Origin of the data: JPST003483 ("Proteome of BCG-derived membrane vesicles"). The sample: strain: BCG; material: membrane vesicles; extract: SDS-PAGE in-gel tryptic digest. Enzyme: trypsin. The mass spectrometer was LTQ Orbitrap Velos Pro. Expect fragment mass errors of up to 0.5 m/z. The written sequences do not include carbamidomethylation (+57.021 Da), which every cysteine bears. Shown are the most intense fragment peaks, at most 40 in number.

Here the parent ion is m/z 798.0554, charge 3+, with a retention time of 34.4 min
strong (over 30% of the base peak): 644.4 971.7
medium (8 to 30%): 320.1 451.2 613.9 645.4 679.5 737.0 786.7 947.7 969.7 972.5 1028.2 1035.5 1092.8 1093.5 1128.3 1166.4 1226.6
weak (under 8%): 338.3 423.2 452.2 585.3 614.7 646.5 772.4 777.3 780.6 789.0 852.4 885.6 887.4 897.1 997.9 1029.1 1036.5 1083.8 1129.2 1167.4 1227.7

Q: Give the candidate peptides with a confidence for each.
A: HAEIPAWDDMPEDLKPVLCR, probability 99%

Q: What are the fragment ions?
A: y5 = 644.4 | y6 = 772.4 | y7 = 885.6 | y10 = 1226.6 | y10 2+ = 613.9 | y11 2+ = 679.5 | y12 2+ = 737.0 | y14 2+ = 887.4 | y16 2+ = 971.7 | y17 2+ = 1028.2 | y18 2+ = 1092.8 | y19 2+ = 1128.3 | b3 = 338.3 | b4 = 451.2 | b9 = 1035.5 | b10 = 1166.4 | b3-H2O = 320.1 | a4 = 423.2 | b4 13C = 452.2 | y5 13C = 645.4 | b9 13C = 1036.5 | b10 13C = 1167.4 | y10 13C = 1227.7

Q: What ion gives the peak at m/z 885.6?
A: The ion y7 gives the peak at m/z 885.6; it corresponds to the last 7 residues (LKPVLCR), charge 1+.